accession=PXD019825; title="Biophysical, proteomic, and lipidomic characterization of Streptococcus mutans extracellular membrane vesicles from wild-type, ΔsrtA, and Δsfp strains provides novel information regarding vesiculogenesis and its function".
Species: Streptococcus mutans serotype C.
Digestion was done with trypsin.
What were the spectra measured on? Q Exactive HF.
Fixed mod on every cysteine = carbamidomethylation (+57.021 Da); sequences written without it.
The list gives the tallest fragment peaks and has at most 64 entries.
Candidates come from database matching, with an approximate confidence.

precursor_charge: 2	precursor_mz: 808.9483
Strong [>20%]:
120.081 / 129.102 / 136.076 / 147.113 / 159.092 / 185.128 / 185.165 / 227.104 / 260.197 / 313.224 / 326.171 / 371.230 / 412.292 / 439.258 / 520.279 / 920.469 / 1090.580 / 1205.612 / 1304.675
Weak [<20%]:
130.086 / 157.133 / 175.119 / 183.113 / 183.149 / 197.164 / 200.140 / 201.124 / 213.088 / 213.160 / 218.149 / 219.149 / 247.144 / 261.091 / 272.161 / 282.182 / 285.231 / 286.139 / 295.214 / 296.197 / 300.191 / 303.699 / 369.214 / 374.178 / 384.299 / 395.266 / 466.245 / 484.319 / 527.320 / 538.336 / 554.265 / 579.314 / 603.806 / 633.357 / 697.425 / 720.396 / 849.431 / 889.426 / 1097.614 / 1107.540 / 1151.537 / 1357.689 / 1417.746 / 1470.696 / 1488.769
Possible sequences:
1) KAIVDGLAESIMELK	0.99
Calculated mass: 1615.8855 Da | Explained intensity: 67% | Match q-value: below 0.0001 | Taxon: Streptococcus mutans | Neutral mass: 1615.882 Da | Order not shown by the fragments: K1-A2, G6-L7, M12-E13
Peak assignments: 129.10 [y1-H2O]; 1205.61 [y11]; 1090.58 [y10]; 1304.68 [y12]; 920.47 [y8]; 371.23 [y3-H2O]; 185.17 [int. IV-CO]; 185.13 [int. AI]; 260.20 [y2]; 412.29 [b4]; 313.22 [b3]; 147.11 [y1]; 520.28 [y4]; 720.40 [y6]; 200.14 [b2]; 130.09 [y1-NH3]; 213.16 [int. IV]; 1417.75 [y13]; 384.30 [a4]; 1357.69 [b13]; 295.21 [b3-H2O]; 157.13 [int. AI-CO]; 849.43 [y7]; 1097.61 [b11]; 527.32 [b5]; 697.43 [b7]; 261.09 [int. ME]; 395.27 [b4-NH3]; 633.36 [y5]; 183.11 [b2-NH3]; 296.20 [b3-NH3]; 286.14 [int. DGL]; 201.12 [int. SI]; 285.23 [a3]